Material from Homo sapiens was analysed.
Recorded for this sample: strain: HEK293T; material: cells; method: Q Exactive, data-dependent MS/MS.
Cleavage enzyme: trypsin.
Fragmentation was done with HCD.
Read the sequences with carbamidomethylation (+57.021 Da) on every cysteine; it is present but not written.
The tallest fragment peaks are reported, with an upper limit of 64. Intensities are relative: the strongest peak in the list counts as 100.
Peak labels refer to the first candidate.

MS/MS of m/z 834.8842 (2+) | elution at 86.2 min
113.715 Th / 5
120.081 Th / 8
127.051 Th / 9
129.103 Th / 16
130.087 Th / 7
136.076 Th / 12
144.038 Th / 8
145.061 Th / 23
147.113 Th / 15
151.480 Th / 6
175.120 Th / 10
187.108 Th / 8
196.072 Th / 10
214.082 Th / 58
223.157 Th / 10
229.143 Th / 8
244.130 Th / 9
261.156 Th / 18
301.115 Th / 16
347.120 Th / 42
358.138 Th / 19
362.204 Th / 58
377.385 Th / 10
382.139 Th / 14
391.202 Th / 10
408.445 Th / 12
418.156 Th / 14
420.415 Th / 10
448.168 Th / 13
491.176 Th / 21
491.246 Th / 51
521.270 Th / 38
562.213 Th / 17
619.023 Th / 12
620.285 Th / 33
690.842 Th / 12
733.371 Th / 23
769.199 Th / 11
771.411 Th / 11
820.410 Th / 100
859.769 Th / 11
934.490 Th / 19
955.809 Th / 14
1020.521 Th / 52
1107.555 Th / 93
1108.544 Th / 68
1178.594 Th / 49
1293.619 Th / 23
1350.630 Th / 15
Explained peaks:
mz,ion
820.41,y7
1107.56,y10
362.20,y3
214.08,b2-H2O
1020.52,y9
491.25,y4
1178.59,y11
347.12,internal-SSGD
620.29,y5
733.37,y6
145.06,b1
1293.62,y12
491.18,b5
358.14,b4-H2O
261.16,y2
562.21,b6
301.12,b3-H2O
129.10,y1-H2O
147.11,y1
1350.63,y13
244.13,y2-NH3
130.09,y1-NH3
Top candidate: (carb)-TSSGDASSLSIEETNK - 99%
Modifications: carbamylation on the N-terminus
Elemental formula: C65H109N19O32
Calculated monoisotopic mass: 1667.7486 Da
Explained intensity: 67%
Backbone bonds with an ion: 13 of 15
Protein match: U4/U6.U5 tri-snRNP-associated protein 1 (SART1, O43290)
Position in protein: 110-125
Organism: Homo sapiens
Precursor neutral mass: 1667.754 Da